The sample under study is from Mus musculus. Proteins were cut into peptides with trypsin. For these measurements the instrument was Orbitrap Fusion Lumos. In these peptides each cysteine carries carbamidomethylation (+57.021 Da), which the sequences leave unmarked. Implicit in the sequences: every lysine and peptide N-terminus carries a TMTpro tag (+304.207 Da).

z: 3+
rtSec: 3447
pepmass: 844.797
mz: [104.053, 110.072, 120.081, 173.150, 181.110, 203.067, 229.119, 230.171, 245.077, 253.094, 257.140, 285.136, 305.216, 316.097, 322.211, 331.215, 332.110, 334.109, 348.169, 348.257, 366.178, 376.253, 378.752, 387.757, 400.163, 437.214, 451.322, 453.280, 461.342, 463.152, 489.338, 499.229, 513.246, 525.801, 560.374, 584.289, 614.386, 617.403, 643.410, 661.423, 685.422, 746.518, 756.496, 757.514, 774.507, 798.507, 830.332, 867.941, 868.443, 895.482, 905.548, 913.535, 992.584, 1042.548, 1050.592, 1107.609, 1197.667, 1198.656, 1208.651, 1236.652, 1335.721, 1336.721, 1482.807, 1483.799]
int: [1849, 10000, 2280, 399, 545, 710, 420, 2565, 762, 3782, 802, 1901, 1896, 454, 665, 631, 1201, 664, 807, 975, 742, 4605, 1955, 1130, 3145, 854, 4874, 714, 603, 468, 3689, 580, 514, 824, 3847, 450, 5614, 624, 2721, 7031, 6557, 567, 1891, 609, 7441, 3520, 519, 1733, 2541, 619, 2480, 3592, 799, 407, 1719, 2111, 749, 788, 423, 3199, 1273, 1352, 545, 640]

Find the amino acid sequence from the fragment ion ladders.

The neutral mass of the precursor (m/z 844.797, 3+) is 2531.369 Da.

y-ion series, C-terminus onward, starting at 19.018 (water plus a proton):
y1 451.322: +432.304 = K(+304.21)
y2 614.386: +163.064 = Y
y3 685.422: +71.036 = A
y4 798.507: +113.085 = L/I
y5 913.535: +115.028 = D
y6 1050.592: +137.057 = H
y7 1197.667: +147.075 = F
From the last y ion up to MH+: 1334.71 = an unassigned stretch

b series, read from the N-terminus, beginning at a proton (1.007):
b1 376.253: +375.246 = A with the terminal +304.21
b2 489.338: +113.085 = L/I
b3 560.374: +71.036 = A
b4 661.423: +101.049 = T
b5 774.507: +113.084 = L/I
b6 905.548: +131.041 = M
b7 992.584: +87.036 = S
b8 1107.609: +115.025 = D
b9 1236.652: +129.043 = E
b10 1335.721: +99.069 = V

It matches AIATLMSDEVFHDIAYK, which is 2531.359 Da by calculation. The ladders do not distinguish L from I.

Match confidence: firm, 99%
Marked peaks:
ion	m/z
immonium M	104.053
immonium H	110.072
immonium F	120.081
int SD	203.067
int EV	229.119
int DE	245.077
int HD	253.094
int FH-CO	257.140
int FH	285.136
intact tag	305.216
int MSD-H2O	316.097
int SDE	332.110
int MSD	334.109
a(1)	348.257
int HDI	366.178
b(1)	376.253
int FHD	400.163
int HDIA	437.214
y(1)	451.322
a(2)	461.342
int MSDE	463.152
b(2)	489.338
int VFHD	499.229
int EVFH	513.246
y(6) 2+	525.801
b(3)	560.374
y(2)	614.386
b(4)-H2O	643.410
b(4)	661.423
y(3)	685.422
a(5)	746.518
b(5)-H2O	756.496
b(5)	774.507
y(4)	798.507
b(13) 2+	867.941
b(13) 2+ isotope	868.443
b(6)	905.548
y(5)	913.535
b(7)	992.584
y(6)	1050.592
b(8)	1107.609
y(7)	1197.667
a(9)	1208.651
b(9)	1236.652
b(10)	1335.721
b(10) isotope	1336.721